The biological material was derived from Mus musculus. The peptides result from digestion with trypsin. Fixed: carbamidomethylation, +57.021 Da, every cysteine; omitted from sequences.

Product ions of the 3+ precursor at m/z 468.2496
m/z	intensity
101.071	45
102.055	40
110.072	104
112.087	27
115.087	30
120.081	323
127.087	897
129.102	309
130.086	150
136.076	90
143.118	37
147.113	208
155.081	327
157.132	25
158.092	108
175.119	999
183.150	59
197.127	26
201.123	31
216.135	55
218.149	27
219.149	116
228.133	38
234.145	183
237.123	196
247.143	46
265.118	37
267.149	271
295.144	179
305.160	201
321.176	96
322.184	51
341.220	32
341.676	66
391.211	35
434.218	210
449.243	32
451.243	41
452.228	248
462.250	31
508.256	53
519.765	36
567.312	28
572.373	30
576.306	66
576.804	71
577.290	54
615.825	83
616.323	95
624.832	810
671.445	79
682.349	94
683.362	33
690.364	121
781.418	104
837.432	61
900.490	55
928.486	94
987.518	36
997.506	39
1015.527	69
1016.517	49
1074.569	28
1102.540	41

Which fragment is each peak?
147.113 y1 +K, 234.145 y2 +S, 321.176 y3 +S, 567.312 y5 +VF, 462.250 y8++ +RAE, 519.765 y9++ +D, 576.306 y10++ +L, 624.832 y11++ +P, 449.243 y12+++ +P, 155.081 b2 +GP, 129.102 y1-H2O, 130.086 y1-NH3, 216.135 y2-H2O, 615.825 y11-H2O++, 616.323 y11-NH3++, 127.087 a2, 219.149 internal-VF-CO, 247.143 internal-VF, 682.349 internal-PLDRAE, 102.055 imm(E), 112.087 imm(R-NH3), 120.081 imm(F), 576.804 y10++ isotope

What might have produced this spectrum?
GPPLDRAEVFSSK, near certain